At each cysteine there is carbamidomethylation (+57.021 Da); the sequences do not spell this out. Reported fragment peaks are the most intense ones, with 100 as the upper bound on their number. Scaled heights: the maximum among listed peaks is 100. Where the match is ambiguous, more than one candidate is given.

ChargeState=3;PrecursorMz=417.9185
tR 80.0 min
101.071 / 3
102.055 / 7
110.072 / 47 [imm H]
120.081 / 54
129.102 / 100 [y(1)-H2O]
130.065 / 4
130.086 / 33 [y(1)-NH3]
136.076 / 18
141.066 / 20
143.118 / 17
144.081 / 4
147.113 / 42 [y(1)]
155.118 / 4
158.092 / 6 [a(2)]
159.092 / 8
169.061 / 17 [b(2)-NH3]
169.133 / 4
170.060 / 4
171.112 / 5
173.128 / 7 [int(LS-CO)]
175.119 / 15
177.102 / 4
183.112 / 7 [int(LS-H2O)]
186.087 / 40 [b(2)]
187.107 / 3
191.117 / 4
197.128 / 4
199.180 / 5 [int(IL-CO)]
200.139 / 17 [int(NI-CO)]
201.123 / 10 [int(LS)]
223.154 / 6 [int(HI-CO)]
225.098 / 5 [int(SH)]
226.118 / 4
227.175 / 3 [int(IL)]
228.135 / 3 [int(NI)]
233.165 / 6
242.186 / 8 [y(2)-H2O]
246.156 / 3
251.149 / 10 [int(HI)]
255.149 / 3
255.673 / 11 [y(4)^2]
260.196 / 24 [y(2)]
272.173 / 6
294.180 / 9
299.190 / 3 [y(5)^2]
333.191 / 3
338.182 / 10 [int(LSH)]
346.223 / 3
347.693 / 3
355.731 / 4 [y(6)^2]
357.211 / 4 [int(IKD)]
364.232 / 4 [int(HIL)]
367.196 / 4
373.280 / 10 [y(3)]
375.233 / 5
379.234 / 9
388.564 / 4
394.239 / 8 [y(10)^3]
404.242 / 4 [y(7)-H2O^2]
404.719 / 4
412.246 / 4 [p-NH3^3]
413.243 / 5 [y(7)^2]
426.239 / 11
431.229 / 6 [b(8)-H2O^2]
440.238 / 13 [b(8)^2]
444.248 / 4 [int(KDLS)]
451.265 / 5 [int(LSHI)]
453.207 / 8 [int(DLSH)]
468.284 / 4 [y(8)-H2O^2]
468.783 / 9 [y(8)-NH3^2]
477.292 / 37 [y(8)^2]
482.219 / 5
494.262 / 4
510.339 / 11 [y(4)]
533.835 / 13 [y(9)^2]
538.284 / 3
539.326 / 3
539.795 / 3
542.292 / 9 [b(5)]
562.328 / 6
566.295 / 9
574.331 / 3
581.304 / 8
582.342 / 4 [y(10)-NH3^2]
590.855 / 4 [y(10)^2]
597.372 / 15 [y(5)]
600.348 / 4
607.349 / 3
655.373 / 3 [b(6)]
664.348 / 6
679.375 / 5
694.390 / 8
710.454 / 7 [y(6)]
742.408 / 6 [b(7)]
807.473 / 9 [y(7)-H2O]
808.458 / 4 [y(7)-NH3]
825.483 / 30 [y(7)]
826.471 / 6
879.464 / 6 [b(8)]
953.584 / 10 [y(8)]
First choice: ANIKDLSHILK (confidence 99%)
Theoretical neutral mass: 1250.7347 Da
Matched intensity: 67%
Bonds covered: 10 of 10
Source protein: Syntaxin-binding protein 2 (Stxbp2, Q64324)
Residues: 321-331
Protein's organism: Mus musculus
Observed mass: 1250.734 Da
Residues whose order the peaks leave open: none

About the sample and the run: The origin of the sample is Mus musculus. Sample conditions: genotype: wild type; material: kidney; extract: integral membrane fraction (carbonate-extracted); time: adult. For digestion, trypsin was used.